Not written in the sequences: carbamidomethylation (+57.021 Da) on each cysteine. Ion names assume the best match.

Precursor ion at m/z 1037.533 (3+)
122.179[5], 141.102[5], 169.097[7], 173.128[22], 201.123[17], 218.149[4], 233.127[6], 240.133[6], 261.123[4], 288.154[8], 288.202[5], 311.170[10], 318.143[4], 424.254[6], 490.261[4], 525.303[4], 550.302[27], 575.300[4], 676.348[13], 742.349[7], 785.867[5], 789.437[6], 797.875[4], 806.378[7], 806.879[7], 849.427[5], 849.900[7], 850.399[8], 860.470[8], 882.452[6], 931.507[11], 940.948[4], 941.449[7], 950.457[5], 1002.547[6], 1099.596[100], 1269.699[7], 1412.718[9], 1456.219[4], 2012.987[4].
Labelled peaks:
m/z 141.102: internal PA-28
m/z 169.097: internal PA
m/z 173.128: a2
m/z 201.123: b2
m/z 218.149: y2
m/z 233.127: internal PY-28
m/z 240.133: internal PAA
m/z 261.123: internal PY
m/z 288.154: b3
m/z 311.170: internal PAAA
m/z 318.143: internal PYG
m/z 424.254: internal PAAAI
m/z 525.303: internal PAAAIT
m/z 550.302: y11^2+
m/z 575.300: y5
m/z 676.348: y6
m/z 789.437: y7
m/z 860.470: y8
m/z 931.507: y9
m/z 940.948: b19-18^2+
m/z 941.449: b19-17^2+
m/z 1002.547: y10
m/z 1099.596: y11
m/z 1269.699: y13
Match: SISPYGLQTVHAGVMNDAGIPAAAITLEDAK
Probability: 0.90
Molecular formula: C136H220N36O45S
Intensity explained: 76%
Cleavages seen: 11 of 30
Residues whose order the peaks leave open: S1-I2, P4-A18, G19-I20, L27-D29, A30-K31

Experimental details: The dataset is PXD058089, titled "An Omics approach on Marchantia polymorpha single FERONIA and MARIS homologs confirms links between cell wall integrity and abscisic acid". In terms of species, the sample is from Marchantia polymorpha. Sample conditions: run type: fraction series; material: thallus with rhizoids; pooled conditions: Tak-1, Tak-2, Mpfer-1, Mpmri-1; extract: strong cation exchange fractionation; fraction: SCX fraction 8. Cleavage enzyme: trypsin. Instrument: Q Exactive Plus, HCD.